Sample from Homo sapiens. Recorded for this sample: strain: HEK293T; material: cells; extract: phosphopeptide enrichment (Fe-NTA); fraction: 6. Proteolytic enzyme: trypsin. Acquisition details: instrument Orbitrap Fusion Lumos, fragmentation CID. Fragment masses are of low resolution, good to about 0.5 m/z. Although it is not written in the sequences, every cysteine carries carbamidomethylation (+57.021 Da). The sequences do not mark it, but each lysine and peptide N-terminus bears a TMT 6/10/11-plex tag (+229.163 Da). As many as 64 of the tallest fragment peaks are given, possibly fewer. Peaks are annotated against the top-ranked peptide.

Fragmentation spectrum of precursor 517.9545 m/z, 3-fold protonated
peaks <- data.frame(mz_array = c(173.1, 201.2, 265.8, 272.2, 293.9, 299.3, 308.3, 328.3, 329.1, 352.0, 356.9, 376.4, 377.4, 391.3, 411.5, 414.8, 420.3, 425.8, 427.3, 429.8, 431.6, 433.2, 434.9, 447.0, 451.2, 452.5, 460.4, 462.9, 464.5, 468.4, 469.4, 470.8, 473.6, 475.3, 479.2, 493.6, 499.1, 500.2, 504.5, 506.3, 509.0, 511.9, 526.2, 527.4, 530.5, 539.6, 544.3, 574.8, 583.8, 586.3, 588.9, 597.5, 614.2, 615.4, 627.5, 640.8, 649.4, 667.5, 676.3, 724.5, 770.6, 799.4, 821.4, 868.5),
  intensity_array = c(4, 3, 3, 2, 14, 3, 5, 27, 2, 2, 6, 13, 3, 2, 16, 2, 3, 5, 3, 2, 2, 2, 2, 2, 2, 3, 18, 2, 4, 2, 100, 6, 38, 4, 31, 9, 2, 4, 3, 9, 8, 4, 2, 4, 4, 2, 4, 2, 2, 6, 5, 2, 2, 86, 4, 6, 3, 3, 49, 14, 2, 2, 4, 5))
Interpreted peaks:
293.9  y3++
328.3  y4-H3PO4++
376.4  y1
420.3  y6-H3PO4++
434.9  b7-H3PO4++
460.4  y6-H2O++
469.4  y6++
544.3  b3
586.3  y3
615.4  b4
799.4  b6
868.5  b7-H3PO4
Rank 1: INSAPSS[Phospho]PIK [near certain]
Molecular formula: C60[13C]8H117N14[15N]2O22P | Calculated mass: 1550.8475 Da | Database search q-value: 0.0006